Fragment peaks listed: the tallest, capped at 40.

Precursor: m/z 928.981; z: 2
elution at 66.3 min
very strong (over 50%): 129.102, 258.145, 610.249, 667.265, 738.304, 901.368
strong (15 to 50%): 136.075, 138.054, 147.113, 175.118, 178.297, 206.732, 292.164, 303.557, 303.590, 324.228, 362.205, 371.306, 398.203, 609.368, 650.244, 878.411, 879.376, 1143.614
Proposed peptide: KYPLLLEVYAGPC[Trioxidation]SQK (about even, 40%)
Fragment ions: 129.102 -> y_1-18, 136.075 -> Imm-Y, 147.113 -> y_1, 258.145 -> y_2-17, 292.164 -> b_2, 324.228 -> int(PLL), 362.205 -> y_3, 610.249 -> y_5, 650.244 -> y_6-17, 667.265 -> y_6, 738.304 -> y_7, 901.368 -> y_8

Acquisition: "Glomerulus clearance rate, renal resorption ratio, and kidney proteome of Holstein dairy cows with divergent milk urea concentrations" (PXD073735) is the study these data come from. Species of origin: Bos taurus. Sample conditions: strain: German Holstein; material: kidney cortex and medulla; medium: total mixed ration, 15% crude protein. The protease here was trypsin. Run on Q Exactive HF.